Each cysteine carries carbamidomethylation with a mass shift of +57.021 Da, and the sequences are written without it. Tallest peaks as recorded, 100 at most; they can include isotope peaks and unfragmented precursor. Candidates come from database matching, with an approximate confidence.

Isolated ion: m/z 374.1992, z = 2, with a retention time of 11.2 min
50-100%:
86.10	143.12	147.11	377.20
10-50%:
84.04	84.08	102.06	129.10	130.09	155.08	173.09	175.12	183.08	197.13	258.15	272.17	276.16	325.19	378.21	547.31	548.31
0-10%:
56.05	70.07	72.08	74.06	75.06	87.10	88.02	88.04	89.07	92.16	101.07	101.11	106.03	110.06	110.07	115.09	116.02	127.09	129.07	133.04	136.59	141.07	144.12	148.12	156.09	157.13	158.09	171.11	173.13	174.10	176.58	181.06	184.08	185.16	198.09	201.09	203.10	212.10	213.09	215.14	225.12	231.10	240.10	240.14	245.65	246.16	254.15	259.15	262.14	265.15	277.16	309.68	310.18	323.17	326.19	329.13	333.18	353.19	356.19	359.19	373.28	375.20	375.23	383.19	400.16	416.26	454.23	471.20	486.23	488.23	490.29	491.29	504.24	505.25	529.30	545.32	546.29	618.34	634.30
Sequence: EAGITEK [99%]
Modifications: none | Calculated mass: 746.3810 Da | Error: +3.8 ppm | Share of listed intensity explained: 70% | Bond coverage: 6 of 6 | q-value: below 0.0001 | Taxon: Mus musculus | Order not shown by the fragments: none
Peak identities:
74.06 immonium T
84.04 immonium E-H2O
84.08 immonium K-NH3
86.10 immonium L/I
87.10 immonium L/I isotope
101.07 internal-AG-CO
101.11 immonium K
102.06 a1
129.07 internal-AG
129.10 y1-H2O
130.09 y1-NH3
143.12 internal-GI-CO
144.12 internal-GI-CO isotope
147.11 y1
148.12 y1 isotope
171.11 internal-GI
173.09 a2
174.10 a2 isotope
183.08 b2-H2O
184.08 b2-H2O isotope
197.13 internal-IT-H2O
201.09 b2
203.10 internal-TE-CO
213.09 internal-TE-H2O
215.14 internal-IT
231.10 internal-TE
240.10 b3-H2O
245.65 y4 2+
258.15 y2-H2O
259.15 y2-H2O isotope
265.15 y5-H2O 2+
276.16 y2
277.16 y2 isotope
309.68 y6 2+
310.18 y6 2+ isotope
353.19 b4-H2O
359.19 y3-H2O
377.20 y3
378.21 y3 isotope
454.23 b5-H2O
490.29 y4
491.29 y4 isotope
529.30 y5-H2O
547.31 y5
548.31 y5 isotope
618.34 y6

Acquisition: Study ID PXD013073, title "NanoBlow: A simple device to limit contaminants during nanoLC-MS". The material is from Mus musculus. Experimental condition: material: brain tryptic digest; dose: 100 ng peptide injected. Enzyme: trypsin. Instrument = Q Exactive; fragmentation = HCD.